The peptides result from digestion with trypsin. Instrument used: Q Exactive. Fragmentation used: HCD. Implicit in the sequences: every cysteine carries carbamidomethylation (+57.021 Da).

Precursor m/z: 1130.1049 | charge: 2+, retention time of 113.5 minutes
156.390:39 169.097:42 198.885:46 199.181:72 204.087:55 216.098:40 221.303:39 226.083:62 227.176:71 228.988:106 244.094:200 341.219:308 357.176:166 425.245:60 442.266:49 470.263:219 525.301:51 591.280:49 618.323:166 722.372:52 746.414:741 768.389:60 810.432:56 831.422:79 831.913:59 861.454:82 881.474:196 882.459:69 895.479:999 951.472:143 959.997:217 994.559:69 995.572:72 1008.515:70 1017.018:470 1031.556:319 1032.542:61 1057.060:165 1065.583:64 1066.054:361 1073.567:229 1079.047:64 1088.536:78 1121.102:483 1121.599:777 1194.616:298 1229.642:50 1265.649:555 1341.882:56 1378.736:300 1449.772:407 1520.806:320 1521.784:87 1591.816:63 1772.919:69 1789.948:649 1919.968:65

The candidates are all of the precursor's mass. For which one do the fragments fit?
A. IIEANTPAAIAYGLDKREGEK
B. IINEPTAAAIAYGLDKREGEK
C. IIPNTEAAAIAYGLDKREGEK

Answer: B
Count of matched b and y ions: 17 for A, 22 for B and 18 for C.

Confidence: high
Fragment matches:
199.181 a2
216.098 internal NE-CO
226.083 internal NE-H2O
227.176 b2
244.094 internal NE
341.219 b3
357.176 internal INE
442.266 a4
470.263 b4
525.301 internal PTAAAI
618.323 y5
722.372 b7-NH3
746.414 y6
810.432 b8
861.454 y7
881.474 b9
895.479 y17²⁺
951.472 y18-NH3²⁺
959.997 y18²⁺
994.559 b10
1008.515 y19-NH3²⁺
1017.018 y19²⁺
1031.556 y9
1057.060 b20²⁺
1065.583 b11
1073.567 y20²⁺
1121.102 p-H2O²⁺
1121.599 p-NH3²⁺
1194.616 y10
1265.649 y11
1378.736 y12
1449.772 y13
1520.806 y14
1772.919 y17-NH3
1789.948 y17